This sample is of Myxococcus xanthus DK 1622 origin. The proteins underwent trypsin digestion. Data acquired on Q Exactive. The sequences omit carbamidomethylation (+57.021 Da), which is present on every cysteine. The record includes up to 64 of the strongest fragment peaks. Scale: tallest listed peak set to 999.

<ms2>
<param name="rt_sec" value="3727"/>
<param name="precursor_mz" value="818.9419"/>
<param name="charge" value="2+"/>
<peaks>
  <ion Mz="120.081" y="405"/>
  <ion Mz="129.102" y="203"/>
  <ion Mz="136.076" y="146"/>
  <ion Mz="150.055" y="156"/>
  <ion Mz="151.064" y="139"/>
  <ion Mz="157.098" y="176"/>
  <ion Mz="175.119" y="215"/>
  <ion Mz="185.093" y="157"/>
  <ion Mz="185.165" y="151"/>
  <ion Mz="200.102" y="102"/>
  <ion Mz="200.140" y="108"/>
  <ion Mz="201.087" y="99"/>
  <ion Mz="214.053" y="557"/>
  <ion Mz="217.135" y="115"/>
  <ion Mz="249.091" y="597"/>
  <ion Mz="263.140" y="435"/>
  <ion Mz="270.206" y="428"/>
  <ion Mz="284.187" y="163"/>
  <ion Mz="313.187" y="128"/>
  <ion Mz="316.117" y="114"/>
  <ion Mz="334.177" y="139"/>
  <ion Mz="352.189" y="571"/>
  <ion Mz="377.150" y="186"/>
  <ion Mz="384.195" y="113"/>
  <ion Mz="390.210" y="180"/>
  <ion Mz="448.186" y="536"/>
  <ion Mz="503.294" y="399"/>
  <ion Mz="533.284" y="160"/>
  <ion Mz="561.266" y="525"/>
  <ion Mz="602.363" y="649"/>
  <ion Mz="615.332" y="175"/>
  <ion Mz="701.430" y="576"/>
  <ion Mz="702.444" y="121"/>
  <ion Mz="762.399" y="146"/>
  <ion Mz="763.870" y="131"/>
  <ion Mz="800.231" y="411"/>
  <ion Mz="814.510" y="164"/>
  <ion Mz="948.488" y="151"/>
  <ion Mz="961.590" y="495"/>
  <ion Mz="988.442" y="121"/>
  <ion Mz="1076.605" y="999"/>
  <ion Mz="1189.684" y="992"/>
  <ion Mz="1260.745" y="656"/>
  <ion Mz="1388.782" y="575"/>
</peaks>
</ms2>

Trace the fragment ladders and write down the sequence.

Precursor record: m/z 818.9419 | charge 2+ | neutral mass 1635.869 Da.

Beginning at water plus a proton (19.018), read the y ions from the C-terminus:
y1 175.119: +156.101 = R
y3 390.210: +215.091 = a gap consistent with N + T, or Q + S
y4 503.294: +113.084 = L/I
y5 602.363: +99.069 = V
y6 701.430: +99.067 = V
y7 814.510: +113.080 = L/I
y8 961.590: +147.080 = F
y9 1076.605: +115.015 = D
y(n) 1388.782: +312.177 = a gap (residues unknown)
Last y -> MH+ (whole peptide): 248.09 = a gap consistent with M(+15.99) + T

b series, N-terminal end first, starting from the mass of a proton (1.007):
b2 249.091: +248.084 = a gap consistent with M(+15.99) + T
b3 377.150: +128.059 = Q
b4 448.186: +71.036 = A
b5 561.266: +113.080 = L/I

Combined: {248.084}QALDFLVVL{215.091}R. These steps give only the mass of each gap. Mass does not tell L from I, so L stands for either.

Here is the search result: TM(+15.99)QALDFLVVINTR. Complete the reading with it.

TM(+15.99) accounts for the 248.084 gap (calc. 248.083).
NT accounts for the 215.091 gap (calc. 215.091).
The whole peptide comes to 1635.865 Da, against 1635.869 measured.

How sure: 0.99
Annotation: 120.081 -> immonium F; 175.119 -> y1; 185.093 -> b2-CH4SO; 200.102 -> QA internal; 249.091 -> b2; 313.187 -> QAL internal; 377.150 -> b3; 390.210 -> y3; 448.186 -> b4; 503.294 -> y4; 561.266 -> b5; 602.363 -> y5; 701.430 -> y6; 814.510 -> y7; 961.590 -> y8; 1076.605 -> y9; 1388.782 -> y12